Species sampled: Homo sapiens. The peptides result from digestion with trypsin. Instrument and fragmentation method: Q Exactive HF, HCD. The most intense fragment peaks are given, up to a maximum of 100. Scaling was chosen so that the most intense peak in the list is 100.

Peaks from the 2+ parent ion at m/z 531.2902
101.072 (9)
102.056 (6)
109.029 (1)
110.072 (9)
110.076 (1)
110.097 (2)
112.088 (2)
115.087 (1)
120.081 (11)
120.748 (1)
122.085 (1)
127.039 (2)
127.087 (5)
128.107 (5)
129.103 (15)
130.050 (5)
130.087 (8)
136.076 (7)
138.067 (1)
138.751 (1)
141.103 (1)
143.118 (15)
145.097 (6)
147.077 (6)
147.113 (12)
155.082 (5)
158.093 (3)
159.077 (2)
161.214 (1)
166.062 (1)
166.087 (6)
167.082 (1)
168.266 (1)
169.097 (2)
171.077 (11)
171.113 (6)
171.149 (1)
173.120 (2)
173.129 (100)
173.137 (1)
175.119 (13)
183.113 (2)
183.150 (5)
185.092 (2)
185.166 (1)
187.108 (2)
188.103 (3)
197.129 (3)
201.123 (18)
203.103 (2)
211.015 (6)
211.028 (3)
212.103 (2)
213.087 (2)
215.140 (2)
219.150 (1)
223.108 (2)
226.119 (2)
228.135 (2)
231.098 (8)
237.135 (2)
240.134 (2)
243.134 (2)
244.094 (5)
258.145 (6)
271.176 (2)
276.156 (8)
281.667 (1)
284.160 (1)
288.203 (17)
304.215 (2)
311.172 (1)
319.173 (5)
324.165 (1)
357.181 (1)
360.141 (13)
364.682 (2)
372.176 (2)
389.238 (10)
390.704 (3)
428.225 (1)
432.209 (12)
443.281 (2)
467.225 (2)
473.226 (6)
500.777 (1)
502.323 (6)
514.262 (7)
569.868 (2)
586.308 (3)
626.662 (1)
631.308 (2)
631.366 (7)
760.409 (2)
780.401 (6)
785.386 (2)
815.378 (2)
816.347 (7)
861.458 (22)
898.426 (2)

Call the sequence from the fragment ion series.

The precursor's neutral mass is 1060.566 Da, given m/z 531.2902 and charge 2+.

Beginning at water plus a proton (19.018), read the y ions from the C-terminus:
y1 147.113: +128.095 = K
y2 276.156: +129.043 = E
y3 389.238: +113.082 = L/I
y4 502.323: +113.085 = L/I
y5 631.366: +129.043 = E
y6 760.409: +129.043 = E
y7 861.458: +101.049 = T
Whole peptide (MH+) minus the last y ion: 200.12 = a gap (could be L/I + S, or T + V, in either order)

Sequence with mass gaps: [200.12]TEELLEK. I and L are not distinguished.

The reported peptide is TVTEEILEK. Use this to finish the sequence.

200.12 = TV (calculated 200.116)
Whole peptide: calculated 1060.565 Da, measured 1060.566.

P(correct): 99%
Interpreted peaks: a2 173.129; y7 861.458; b2 201.123; y1-H2O 129.103; int TEE 360.141; y1 147.113; y3 389.238; y2 276.156; y1-NH3 130.087; y5 631.366; int TEEI 473.226; y2-H2O 258.145; y4 502.323; Imm-E 102.056; y6 760.409; b2-H2O 183.113; int EEI 372.176; b3-H2O 284.160